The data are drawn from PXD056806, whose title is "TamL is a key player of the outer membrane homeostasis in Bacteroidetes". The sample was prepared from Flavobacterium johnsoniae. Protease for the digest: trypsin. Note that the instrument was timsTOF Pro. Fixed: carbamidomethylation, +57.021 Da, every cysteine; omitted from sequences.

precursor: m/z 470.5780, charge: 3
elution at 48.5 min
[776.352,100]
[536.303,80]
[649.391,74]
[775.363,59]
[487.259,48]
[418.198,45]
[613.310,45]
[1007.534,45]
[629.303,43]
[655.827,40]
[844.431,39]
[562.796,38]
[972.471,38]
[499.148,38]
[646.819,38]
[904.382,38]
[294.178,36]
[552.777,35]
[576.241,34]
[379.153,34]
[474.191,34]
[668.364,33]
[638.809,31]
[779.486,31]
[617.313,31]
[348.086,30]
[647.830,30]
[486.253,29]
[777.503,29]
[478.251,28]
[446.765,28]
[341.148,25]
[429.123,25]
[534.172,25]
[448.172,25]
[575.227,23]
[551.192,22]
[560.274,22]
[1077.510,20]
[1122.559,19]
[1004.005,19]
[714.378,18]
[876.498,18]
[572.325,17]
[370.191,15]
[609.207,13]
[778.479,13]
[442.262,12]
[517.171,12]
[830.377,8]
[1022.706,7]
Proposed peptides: {"VSTDDDKIEIFK": "99%"}
Elemental formula: C62H100N14O23
Intensity explained: 26%
Backbone bonds with an ion: 7 of 11
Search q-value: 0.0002
From protein: Lipoprotein (SAMN05444388_102637, A0A1M5JPG0)
Protein positions: 173-184
Measured neutral mass: 1408.712 Da
Residues the ladder does not order: S2-T3, D6-K7, E9-I10, F11-K12
Annotated peaks: {"536.303": "y4", "649.391": "y5", "1007.534": "y8", "655.827": "y11 2+", "646.819": "y11-H2O 2+", "294.178": "y2", "552.777": "y9-H2O 2+", "486.253": "int(DKIE)", "446.765": "y7 2+", "1122.559": "y9"}